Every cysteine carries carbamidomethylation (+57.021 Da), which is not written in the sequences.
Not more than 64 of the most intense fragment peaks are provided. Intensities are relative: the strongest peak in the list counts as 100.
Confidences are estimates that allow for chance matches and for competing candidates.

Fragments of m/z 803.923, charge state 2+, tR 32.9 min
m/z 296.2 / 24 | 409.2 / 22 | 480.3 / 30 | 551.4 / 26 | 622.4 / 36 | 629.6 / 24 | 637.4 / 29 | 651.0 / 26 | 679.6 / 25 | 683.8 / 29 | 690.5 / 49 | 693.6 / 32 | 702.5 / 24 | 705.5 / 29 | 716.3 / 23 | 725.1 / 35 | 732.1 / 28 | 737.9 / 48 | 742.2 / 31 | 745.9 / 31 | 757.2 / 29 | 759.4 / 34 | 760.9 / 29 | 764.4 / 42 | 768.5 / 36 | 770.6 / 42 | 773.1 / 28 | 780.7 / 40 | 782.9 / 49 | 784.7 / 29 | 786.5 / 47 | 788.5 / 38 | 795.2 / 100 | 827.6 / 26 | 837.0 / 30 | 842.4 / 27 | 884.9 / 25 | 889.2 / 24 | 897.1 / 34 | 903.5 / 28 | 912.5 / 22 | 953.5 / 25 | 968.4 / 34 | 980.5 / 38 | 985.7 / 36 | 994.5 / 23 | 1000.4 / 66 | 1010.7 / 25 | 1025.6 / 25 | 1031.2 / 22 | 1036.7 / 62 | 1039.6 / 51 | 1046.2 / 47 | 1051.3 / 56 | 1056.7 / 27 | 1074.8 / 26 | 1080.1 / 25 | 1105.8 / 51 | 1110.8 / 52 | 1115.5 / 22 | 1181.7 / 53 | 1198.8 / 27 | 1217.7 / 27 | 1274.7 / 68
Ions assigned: y10 at 985.7 | y11 +A at 1056.7 | y13 +AA at 1198.8 | y15^2 +HL at 725.1 | b3 +SAH at 296.2 | b4 +L at 409.2 | b5 +A at 480.3 | b6 +A at 551.4 | b7 +A at 622.4 | b8 +A at 693.6 | b9 +A at 764.4 | b13 at 1217.7 | precursor-18^2 at 795.2
Peptide: SAHLAAAAAPAREASGR
Chance of being right: 99%
Monoisotopic mass: 1605.8336 Da | Explained intensity: 21% | Bonds covered: 9 of 16 | Residues whose order the peaks leave open: S1-A2, P10-E13, A14-R17

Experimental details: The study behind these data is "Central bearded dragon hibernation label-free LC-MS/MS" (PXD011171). Sample: Pogona vitticeps. The protease here was trypsin. Measurements were performed with Orbitrap Fusion Lumos as the instrument. The fragment scans are low resolution (about ±0.5 m/z).